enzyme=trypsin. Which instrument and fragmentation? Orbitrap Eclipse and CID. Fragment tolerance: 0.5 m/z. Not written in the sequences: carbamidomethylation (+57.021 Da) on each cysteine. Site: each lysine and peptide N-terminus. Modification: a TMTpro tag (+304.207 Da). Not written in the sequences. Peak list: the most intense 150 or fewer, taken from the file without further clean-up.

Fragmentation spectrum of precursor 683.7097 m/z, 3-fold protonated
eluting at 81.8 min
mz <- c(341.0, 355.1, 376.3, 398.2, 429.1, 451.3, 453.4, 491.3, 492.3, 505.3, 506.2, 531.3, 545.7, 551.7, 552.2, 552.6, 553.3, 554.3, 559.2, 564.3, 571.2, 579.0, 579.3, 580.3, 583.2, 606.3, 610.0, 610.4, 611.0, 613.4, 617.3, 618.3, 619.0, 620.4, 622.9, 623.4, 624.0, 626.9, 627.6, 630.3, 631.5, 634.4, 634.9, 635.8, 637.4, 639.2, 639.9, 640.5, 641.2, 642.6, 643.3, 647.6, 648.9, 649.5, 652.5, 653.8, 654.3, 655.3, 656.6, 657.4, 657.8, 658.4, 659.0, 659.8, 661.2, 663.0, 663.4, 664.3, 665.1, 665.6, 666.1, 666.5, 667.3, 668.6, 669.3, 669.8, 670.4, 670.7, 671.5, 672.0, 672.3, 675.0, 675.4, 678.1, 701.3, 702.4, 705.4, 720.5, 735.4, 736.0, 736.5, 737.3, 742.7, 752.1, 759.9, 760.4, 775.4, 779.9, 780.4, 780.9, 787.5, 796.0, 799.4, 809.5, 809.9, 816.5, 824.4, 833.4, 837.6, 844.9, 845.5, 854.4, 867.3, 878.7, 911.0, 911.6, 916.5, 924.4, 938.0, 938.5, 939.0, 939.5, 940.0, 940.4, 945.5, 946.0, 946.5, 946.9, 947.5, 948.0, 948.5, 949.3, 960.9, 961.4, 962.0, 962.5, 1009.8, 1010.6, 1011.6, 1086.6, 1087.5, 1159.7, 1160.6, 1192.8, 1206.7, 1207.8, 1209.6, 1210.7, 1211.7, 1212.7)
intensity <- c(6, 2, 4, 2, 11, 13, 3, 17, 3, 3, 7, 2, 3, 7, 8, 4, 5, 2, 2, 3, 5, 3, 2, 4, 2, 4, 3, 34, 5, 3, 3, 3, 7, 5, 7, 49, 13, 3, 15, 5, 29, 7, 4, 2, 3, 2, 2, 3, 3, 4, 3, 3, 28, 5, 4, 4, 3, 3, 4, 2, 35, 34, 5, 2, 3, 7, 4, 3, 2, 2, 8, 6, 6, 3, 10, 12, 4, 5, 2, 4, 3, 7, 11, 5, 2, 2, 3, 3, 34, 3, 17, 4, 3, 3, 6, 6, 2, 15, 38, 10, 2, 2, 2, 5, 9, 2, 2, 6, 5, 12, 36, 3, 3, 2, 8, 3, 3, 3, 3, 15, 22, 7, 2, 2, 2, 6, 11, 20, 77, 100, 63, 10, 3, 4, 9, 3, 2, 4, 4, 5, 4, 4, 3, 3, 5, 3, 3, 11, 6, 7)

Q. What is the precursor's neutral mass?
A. 2048.107 Da, calculated as (m/z − 1.00728) × 3.

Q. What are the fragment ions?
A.
531.3: y4
735.4: y6 +GF
947.5: y8 +PD
780.4: y14²⁺
376.3: b1 +A
491.3: b2 +D
720.5: b5 +GAT
946.5: b7 +LI
657.8: b10²⁺ +RPD
809.9: b13²⁺ +GFV
844.9: b14²⁺ +A
938.5: b15²⁺ +W
648.9: b10-H2O²⁺
492.3: b2 M+1

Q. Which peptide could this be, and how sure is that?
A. {"ADGATLIRPDGFVAWR": 0.99}

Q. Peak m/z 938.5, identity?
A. m/z 938.5 is assigned as b15²⁺, that is, the first 15 residues (ADGATLIRPDGFVAW), charge 2+.